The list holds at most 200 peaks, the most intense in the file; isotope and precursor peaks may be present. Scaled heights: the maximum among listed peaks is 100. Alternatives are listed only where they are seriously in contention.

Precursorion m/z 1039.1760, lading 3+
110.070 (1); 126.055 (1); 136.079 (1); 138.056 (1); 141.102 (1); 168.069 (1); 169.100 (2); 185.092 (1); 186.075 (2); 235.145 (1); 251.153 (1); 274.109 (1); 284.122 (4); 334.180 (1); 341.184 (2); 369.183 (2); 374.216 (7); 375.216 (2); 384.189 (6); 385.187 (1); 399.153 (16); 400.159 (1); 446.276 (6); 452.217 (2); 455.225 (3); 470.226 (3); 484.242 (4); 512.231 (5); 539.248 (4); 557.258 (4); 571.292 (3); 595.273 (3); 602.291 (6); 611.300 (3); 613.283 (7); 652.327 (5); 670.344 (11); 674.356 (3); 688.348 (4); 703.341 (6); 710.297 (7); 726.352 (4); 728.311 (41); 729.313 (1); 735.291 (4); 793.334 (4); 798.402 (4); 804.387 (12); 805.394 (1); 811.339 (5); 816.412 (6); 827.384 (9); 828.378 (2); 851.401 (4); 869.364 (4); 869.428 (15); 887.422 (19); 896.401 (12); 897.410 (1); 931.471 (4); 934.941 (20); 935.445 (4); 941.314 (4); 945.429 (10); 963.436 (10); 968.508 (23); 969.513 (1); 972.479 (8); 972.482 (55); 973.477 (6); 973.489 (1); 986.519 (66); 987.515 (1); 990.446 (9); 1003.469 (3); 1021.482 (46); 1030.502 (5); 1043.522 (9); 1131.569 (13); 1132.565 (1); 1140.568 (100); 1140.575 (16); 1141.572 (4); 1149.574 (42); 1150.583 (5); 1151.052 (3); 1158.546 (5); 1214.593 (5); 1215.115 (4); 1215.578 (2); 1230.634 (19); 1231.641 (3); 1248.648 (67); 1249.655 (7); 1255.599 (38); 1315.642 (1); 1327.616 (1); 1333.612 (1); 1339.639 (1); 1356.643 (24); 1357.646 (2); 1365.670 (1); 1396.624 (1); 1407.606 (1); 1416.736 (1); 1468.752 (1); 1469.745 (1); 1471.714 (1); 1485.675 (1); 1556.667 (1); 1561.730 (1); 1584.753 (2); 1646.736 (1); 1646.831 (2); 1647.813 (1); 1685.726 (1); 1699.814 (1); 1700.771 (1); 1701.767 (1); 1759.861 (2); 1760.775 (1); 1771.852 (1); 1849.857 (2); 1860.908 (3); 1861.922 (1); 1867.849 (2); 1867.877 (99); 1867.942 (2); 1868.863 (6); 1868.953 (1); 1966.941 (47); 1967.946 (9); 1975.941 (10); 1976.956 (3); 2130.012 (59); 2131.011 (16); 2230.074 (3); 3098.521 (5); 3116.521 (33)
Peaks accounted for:
| m/z | ion |
|---|---|
| 384.189 | y3 +HLD |
| 455.225 | y4 +A |
| 602.291 | y5 +F |
| 703.341 | y6 +T |
| 804.387 | y7 +T |
| 972.479 | y9 +PA |
| 1043.522 | y10 +A |
| 1140.568 | y11 +P |
| 1255.599 | y12 +D |
| 1356.643 | y13 +T |
| 1584.753 | y15 +DL |
| 1867.877 | y18 +PAD |
| 1966.941 | y19 +V |
| 2130.012 | y20 +Y |
| 1214.593 | y23(2+) +QAV |
| 688.348 | b7 |
| 816.412 | b8 +Q |
| 986.519 | b10 +AV |
| 1149.574 | b11 +Y |
| 1248.648 | b12 +V |
| 1416.736 | b14 +PA |
| 1759.861 | b17 +DDL |
| 1860.908 | b18 +T |
| 1975.941 | b19 +D |
| 726.352 | y14-18(2+) |
| 1849.857 | y18-18 |
| 369.183 | b4-18 |
| 470.226 | b5-18 |
| 557.258 | b6-18 |
| 670.344 | b7-18 |
| 798.402 | b8-18 |
| 869.428 | b9-18 |
| 968.508 | b10-18 |
| 1131.569 | b11-18 |
| 1230.634 | b12-18 |
| 251.153 | int(HL) |
| 284.122 | int(PAD) |
| 341.184 | int(APAT) |
| 399.153 | int(PADD) |
| 512.231 | int(PADDL) |
| 613.283 | int(PADDLT) |
| 110.070 | immonium H |
| 400.159 | int(PADD) M+1 |
| 805.394 | y7 M+1 |
| 969.513 | b10-18 M+1 |
| 973.477 | y9 M+1 |
| 973.489 | y9 M+1 |
| 987.515 | b10 M+1 |
| 1132.565 | b11-18 M+1 |
| 1141.572 | y11 M+1 |
| 1150.583 | b11 M+1 |
| 1231.641 | b12-18 M+1 |
| 1249.655 | b12 M+1 |
| 1357.646 | y13 M+1 |
| 1861.922 | b18 M+1 |
| 1967.946 | y19 M+1 |
| 1976.956 | b19 M+1 |
| 2131.011 | y20 M+1 |
Possible peptides:
  EGSITSIQAVYVPADDLTDPAPATTFAHLD - 99%
PTMs: none | Precursor mass error: +0.9 ppm

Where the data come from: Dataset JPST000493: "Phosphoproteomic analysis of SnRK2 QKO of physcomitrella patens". Conditions of this sample: organism: Physcomitrella patens. Peptides were generated by digestion with trypsin. Tandem mass spectra were obtained on TripleTOF 5600.